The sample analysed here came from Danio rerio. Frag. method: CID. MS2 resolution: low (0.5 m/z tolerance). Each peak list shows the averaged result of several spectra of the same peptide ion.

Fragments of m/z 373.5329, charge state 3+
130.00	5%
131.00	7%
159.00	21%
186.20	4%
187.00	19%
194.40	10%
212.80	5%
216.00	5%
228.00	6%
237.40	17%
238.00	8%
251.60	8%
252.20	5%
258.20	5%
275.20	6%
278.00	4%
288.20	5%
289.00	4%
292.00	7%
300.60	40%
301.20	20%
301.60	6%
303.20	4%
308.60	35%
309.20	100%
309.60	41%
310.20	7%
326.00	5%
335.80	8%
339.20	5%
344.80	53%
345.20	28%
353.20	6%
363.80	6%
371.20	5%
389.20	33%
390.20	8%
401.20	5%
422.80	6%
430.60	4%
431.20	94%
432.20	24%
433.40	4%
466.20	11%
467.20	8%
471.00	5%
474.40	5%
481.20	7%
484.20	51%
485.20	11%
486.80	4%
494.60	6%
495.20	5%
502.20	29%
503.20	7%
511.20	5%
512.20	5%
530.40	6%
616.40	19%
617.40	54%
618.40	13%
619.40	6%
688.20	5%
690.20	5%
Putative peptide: SAETLWGVQK [99%]
Chemical formula: C50H79N13O16; Calculated monoisotopic mass: 1117.5768 Da; Share of listed intensity explained: 54%; Protein match: L-lactate dehydrogenase A chain (ldha, Q9PVK5)
Interpreted peaks:
130.00 → y1-NH3
131.00 → a2
251.60 → b5^2
275.20 → y2
288.20 → b3
309.20 → y5^2
335.80 → b6-H2O^2
344.80 → b6^2
389.20 → b4
390.20 → b4+i
431.20 → y4
432.20 → y4+i
484.20 → b5-H2O
485.20 → b5-H2O+i
502.20 → b5
503.20 → b5+i
617.40 → y5
618.40 → y5+i
688.20 → b6